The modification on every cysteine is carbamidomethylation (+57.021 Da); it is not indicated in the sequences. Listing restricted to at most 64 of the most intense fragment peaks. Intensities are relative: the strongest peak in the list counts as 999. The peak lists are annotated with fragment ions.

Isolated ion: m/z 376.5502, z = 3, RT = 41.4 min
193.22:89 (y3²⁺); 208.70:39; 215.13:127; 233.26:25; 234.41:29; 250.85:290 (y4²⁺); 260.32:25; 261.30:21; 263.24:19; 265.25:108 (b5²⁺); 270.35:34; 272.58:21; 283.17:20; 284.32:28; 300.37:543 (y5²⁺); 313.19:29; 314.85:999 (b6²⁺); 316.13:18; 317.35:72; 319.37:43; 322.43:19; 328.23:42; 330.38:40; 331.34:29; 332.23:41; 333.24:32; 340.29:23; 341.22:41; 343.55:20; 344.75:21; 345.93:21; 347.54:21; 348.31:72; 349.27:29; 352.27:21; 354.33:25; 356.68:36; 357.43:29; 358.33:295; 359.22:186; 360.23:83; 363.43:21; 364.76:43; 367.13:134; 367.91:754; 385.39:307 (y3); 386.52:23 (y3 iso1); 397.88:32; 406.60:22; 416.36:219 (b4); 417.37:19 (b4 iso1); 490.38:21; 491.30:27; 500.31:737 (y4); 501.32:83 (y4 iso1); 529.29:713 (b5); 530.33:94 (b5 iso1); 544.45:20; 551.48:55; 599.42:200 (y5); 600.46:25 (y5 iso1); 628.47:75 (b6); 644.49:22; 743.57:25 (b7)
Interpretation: R(me)GGMIVDPLR
Confidence: 0.90
PTMs: methylation on R1 | Molecular formula: C48H86N16O13S | Bonds covered: 4 of 9 | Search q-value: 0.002 | Protein's organism: Homo sapiens | Precursor neutral mass: 1126.629 Da

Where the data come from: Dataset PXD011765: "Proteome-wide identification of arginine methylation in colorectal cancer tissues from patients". Sampled organism(s): Homo sapiens. The study maps monomethyl-arginine and asymmetric dimethyl-arginine sites at proteome level in colorectal cancer tissue. Tissue extracts from 10 patients with stage II and III disease were pooled, digested, and methylarginine peptides were enriched with either an MMA or an ADMA motif antibody kit. Each enrichment was analysed by replicate injections. The sample: material: colon tumour tissue, pooled from 10 patients; clinical group: colorectal cancer stage II and III. The digest was prepared with trypsin. Mass spectrometer: LTQ Orbitrap Velos. Fragmentation method: CID. The fragment scans are low resolution (about ±0.5 m/z).